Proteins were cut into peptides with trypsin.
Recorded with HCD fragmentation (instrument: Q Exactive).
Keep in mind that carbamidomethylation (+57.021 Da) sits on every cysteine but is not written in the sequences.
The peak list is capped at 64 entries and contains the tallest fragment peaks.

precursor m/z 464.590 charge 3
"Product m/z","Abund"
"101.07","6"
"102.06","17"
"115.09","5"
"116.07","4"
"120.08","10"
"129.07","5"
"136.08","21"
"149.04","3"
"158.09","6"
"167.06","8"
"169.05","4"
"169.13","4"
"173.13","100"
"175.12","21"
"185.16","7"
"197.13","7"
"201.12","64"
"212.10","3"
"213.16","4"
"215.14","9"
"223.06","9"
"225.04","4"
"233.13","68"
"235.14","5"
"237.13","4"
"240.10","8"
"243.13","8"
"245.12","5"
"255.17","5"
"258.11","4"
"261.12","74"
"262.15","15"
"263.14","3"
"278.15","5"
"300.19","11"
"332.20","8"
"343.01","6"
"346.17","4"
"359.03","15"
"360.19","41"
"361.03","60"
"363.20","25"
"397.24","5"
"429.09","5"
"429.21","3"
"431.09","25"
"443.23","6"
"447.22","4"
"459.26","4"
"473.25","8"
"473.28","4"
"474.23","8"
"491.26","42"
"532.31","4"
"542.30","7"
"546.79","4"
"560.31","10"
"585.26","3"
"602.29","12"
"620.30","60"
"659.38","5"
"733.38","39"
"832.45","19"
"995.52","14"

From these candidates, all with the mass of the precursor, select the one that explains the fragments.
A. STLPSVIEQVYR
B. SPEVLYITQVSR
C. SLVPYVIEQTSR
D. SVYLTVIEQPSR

Final answer: C, SLVPYVIEQTSR. Per candidate, the matched b and y ions number 1 for A, 2 for B, 14 for C and 2 for D.

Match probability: 0.99
Peak labels: 175.12 [y1 +R], 262.15 [y2 +S], 363.20 [y3 +T], 491.26 [y4 +Q], 620.30 [y5 +E], 733.38 [y6 +I], 832.45 [y7 +V], 995.52 [y8 +Y], 546.79 [y9++ +P], 201.12 [b2 +SL], 300.19 [b3 +V], 397.24 [b4 +P], 560.31 [b5 +Y], 659.38 [b6 +V], 158.09 [y1-NH3], 245.12 [y2-NH3], 346.17 [y3-NH3], 473.25 [y4-H2O], 474.23 [y4-NH3], 237.13 [y4-H2O++], 602.29 [y5-H2O], 542.30 [b5-H2O], 173.13 [a2], 532.31 [a5], 169.13 [int VP-CO], 185.16 [int LV-CO], 197.13 [int VP], 213.16 [int LV], 215.14 [int IE-CO], 233.13 [int PY-CO], 235.14 [int YV-CO], 240.10 [int EQ-H2O], 243.13 [int IE], 258.11 [int EQ], 261.12 [int PY], 263.14 [int YV], 360.19 [int VPY], 459.26 [int VPYV], 473.28 [int LVPY], 101.07 [immonium Q], 102.06 [immonium E], 136.08 [immonium Y]